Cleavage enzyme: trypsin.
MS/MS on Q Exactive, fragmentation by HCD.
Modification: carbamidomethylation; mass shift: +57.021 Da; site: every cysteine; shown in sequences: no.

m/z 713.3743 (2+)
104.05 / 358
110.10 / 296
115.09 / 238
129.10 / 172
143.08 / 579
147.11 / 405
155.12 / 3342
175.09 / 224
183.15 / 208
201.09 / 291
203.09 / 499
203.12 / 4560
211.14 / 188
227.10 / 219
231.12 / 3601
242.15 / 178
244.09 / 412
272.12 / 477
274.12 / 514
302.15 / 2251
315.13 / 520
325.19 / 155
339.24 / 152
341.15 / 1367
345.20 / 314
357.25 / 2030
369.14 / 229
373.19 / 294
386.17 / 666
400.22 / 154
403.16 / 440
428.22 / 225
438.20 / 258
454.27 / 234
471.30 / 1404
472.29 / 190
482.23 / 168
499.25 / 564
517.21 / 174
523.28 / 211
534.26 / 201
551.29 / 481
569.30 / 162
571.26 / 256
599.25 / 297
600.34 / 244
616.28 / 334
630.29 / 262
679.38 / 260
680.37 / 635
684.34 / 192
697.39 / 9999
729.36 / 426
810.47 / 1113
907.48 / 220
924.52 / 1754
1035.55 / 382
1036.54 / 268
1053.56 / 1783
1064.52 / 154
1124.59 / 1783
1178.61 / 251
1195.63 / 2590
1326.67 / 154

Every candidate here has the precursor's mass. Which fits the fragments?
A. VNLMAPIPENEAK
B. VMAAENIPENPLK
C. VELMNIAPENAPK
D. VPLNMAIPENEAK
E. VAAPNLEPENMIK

Best fit: B
How many b and y ions does each candidate match? 2 for A, 16 for B, 2 for C, 2 for D and 3 for E.

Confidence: very high
Identified fragments:
m/z 147.11: y1
m/z 357.25: y3
m/z 471.30: y4
m/z 600.34: y5
m/z 697.39: y6
m/z 810.47: y7
m/z 924.52: y8
m/z 1053.56: y9
m/z 1124.59: y10
m/z 1195.63: y11
m/z 1326.67: y12
m/z 231.12: b2
m/z 302.15: b3
m/z 373.19: b4
m/z 616.28: b6
m/z 729.36: b7
m/z 129.10: y1-H2O
m/z 339.24: y3-H2O
m/z 454.27: y4-NH3
m/z 679.38: y6-H2O
m/z 680.37: y6-NH3
m/z 907.48: y8-NH3
m/z 1035.55: y9-H2O
m/z 1036.54: y9-NH3
m/z 1178.61: y11-NH3
m/z 599.25: b6-NH3
m/z 203.12: a2
m/z 345.20: a4
m/z 115.09: int AA-CO
m/z 143.08: int AA
m/z 183.15: int IP-CO
m/z 201.09: int AE
m/z 211.14: int IP
m/z 227.10: int PE
m/z 244.09: int EN
m/z 272.12: int AAE
m/z 274.12: int MAA
m/z 315.13: int AEN
m/z 325.19: int NIP
m/z 341.15: int PEN
m/z 386.17: int AAEN
m/z 403.16: int MAAE
m/z 428.22: int AENI
m/z 438.20: int PENP
m/z 551.29: int PENPL
m/z 104.05: M immonium